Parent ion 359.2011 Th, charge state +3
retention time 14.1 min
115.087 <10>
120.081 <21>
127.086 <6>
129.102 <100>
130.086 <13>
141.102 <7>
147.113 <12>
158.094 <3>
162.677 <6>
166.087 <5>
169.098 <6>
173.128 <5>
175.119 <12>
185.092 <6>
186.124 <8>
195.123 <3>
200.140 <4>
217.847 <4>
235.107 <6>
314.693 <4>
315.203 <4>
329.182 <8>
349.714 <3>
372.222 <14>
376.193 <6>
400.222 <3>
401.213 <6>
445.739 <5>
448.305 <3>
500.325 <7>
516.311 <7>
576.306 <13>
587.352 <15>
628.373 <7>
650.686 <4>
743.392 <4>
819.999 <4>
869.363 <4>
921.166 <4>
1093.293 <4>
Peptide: GKFDGAKGPAK
Match confidence: 99%
Other candidates: -
Modified residues: none | Formula: C48H78N14O14 | Calculated monoisotopic mass: 1074.5822 Da | Backbone bonds with an ion: 6 of 10 | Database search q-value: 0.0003 | Measured neutral mass: 1074.581 Da | Stretches of unproven order: G1-K2, F3-D4, G5-A6, P9-A10
Marked peaks: 129.102 (y1-18); 120.081 (imm(F)); 372.222 (y4); 130.086 (y1-17); 147.113 (y1); 186.124 (b2); 628.373 (y7); 500.325 (y5); 169.098 (b2-17); 445.739 (y9^2+); 315.203 (y3); 200.140 (y2-18); 314.693 (y7^2+); 158.094 (b3-18^2+)

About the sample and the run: The sample material stems from Homo sapiens. Recorded for this sample: treatment: untreated. Protein digestion was performed with trypsin. Data were collected with HCD fragmentation on Orbitrap Exploris 240.